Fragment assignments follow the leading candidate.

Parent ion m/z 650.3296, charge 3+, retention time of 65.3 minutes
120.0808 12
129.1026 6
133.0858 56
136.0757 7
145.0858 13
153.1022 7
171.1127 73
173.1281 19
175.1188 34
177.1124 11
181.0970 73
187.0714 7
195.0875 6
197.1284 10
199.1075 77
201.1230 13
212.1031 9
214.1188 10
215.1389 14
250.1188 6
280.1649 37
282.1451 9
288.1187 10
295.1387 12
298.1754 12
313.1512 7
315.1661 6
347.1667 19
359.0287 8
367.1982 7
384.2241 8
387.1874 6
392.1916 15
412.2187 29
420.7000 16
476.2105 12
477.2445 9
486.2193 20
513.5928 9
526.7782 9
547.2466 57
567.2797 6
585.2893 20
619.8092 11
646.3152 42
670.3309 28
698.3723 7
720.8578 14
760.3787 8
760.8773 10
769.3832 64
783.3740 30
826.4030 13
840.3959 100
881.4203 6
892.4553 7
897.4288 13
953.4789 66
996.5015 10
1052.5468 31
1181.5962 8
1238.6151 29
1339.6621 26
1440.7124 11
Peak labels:
- 175.1188: y1+ +R
- 347.1667: y3+ +GD
- 476.2105: y4+ +E
- 547.2466: y5+ +A
- 646.3152: y6+ +V
- 783.3740: y7+ +H
- 392.1916: y7++
- 840.3959: y8+ +G
- 420.7000: y8++
- 953.4789: y9+ +I
- 477.2445: y9++
- 1052.5468: y10+ +V
- 526.7782: y10++
- 1181.5962: y11+ +E
- 1238.6151: y12+ +G
- 619.8092: y12++
- 1339.6621: y13+ +T
- 670.3309: y13++
- 1440.7124: y14+ +T
- 720.8578: y14++
- 769.3832: y15++ +P
- 826.4030: y16++ +N
- 199.1075: b2+ +PT
- 298.1754: b3+ +V
- 412.2187: b4+ +N
- 897.4288: b9+
- 996.5015: b10+ +V
- 760.3787: y15-H2O++
- 760.8773: y15-NH3++
- 181.0970: b2-H2O+
- 280.1649: b3-H2O+
- 171.1127: a2+
- 384.2241: a4+
- 173.1281: internal TV-CO
- 187.0714: internal GE
- 195.0875: internal GH
- 201.1230: internal TV
- 212.1031: internal NP
- 214.1188: internal VN
- 288.1187: internal TGE
- 295.1387: internal NPT-H2O
- 313.1512: internal NPT
- 315.1661: internal TVN
- 387.1874: internal TGEV
- 486.2193: internal PTTGE
- 585.2893: internal PTTGEV
Sequence: PTVNPTTGEVIGHVAEGDR (confident)
PTMs: none; Elemental formula: C82H133N25O30; Share of listed intensity explained: 85%; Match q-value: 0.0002; Protein's organism: Homo sapiens; Observed mass: 1947.967 Da; Cleavage: one end was not made by the enzyme; Residues the ladder does not order: P1-T2, G17-D18

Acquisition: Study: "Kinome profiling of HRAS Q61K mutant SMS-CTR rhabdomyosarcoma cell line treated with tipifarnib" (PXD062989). The sample was prepared from Homo sapiens. Conditions of this sample: strain: SMS-CTR; material: rhabdomyosarcoma cell line; genotype: HRAS Q61K mutant; extract: multiplexed kinase inhibitor bead enrichment. Proteolytic enzyme: trypsin. MS2 spectra: HCD, acquired on Q Exactive HF.